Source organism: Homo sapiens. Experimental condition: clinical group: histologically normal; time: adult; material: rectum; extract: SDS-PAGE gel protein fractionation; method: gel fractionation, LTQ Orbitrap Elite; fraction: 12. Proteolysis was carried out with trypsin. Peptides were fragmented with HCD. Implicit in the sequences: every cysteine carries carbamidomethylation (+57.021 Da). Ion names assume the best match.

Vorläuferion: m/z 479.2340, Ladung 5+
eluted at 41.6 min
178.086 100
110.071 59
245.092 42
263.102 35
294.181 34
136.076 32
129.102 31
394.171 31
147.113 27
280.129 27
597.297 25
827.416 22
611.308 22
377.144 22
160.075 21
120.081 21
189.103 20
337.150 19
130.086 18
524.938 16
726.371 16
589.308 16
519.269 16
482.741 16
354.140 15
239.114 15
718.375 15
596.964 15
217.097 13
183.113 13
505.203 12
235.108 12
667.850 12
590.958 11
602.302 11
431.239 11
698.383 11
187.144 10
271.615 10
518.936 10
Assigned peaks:
y1 +K 147.113
y2 +F 294.181
y3 +H 431.239
y5 +SA 589.308
y6 +H 726.371
y7 +T 827.416
y8 2+ +H 482.741
y11 2+ +GTV 611.308
y12 2+ +L 667.850
y13 2+ +T 718.375
y14 3+ +H 524.938
y16 3+ +SE 596.964
b2 +(+42.01)-YG 263.102
b3 +N 377.144
b4 +Q 505.203
y1-H2O 129.102
y1-NH3 130.086
y11-H2O 2+ 602.302
b2-H2O 245.092
a1 178.086
a2 235.108
int. HT 239.114
int. SEH 354.140
imm(H) 110.071
imm(F) 120.081
imm(Y) 136.076
y16 3+ iso1 597.297
Interpretation: (+42.01)-YGNQVSEHTLGTVHTHSAHFK
Certainty: 99%
Could also be: none close
Molecular formula: C105H154N32O33
Calculated mass: 2391.1356 Da
Precursor mass error: -0.8 ppm
Share of listed intensity explained: 76%
Protein: Amine oxidase [copper-containing] 3 (AOC3, Q16853)
Protein positions: 507-527
Organism: Homo sapiens
Precursor neutral mass: 2391.134 Da
Stretches of unproven order: Y1-G2, S6-E7, G11-V13, S17-A18